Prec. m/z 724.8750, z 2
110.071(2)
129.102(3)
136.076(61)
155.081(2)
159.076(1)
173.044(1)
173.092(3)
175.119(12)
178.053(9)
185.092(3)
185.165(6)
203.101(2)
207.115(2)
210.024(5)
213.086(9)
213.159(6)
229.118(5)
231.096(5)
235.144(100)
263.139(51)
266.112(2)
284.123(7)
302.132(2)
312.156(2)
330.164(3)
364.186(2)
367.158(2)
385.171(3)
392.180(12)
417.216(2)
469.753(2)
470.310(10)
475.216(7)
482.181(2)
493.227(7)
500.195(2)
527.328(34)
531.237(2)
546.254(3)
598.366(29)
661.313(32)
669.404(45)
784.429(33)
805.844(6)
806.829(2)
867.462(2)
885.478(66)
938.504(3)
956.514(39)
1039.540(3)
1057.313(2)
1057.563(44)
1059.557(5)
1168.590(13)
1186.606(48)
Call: YVETATDAAGPVVR (0.99)
Modified residues: none | Precursor error: +3.3 ppm | Cleavages seen: 10 of 13 | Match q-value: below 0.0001 | Organism: Amycolatopsis mediterranei | Precursor neutral mass: 1447.735 Da | Order taken from the database: Y1-V2, P11-V13
Ion assignments: 136.076 = imm(Y), 155.081 = internal GP, 173.092 = internal TA, 175.119 = y1, 203.101 = internal ET-CO, 213.086 = internal ET-H2O, 229.118 = internal VE, 231.096 = internal ET, 235.144 = a2, 263.139 = b2, 284.123 = internal ETA-H2O, 302.132 = internal ETA, 312.156 = internal VET-H2O, 330.164 = internal VET, 364.186 = a3, 392.180 = b3, 469.753 = y10-H2O²⁺, 470.310 = y4, 475.216 = b4-H2O, 493.227 = b4, 527.328 = y5, 546.254 = b5-H2O, 598.366 = y6, 669.404 = y7, 784.429 = y8, 867.462 = y9-H2O, 885.478 = y9, 938.504 = y10-H2O, 956.514 = y10, 1057.563 = y11, 1168.590 = y12-H2O, 1186.606 = y12

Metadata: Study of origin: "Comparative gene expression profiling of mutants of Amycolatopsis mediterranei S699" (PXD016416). The analysed material came from Amycolatopsis mediterranei S699. Conditions of this sample: material: cells. Cleavage enzyme: trypsin. What were the spectra measured on? Q Exactive.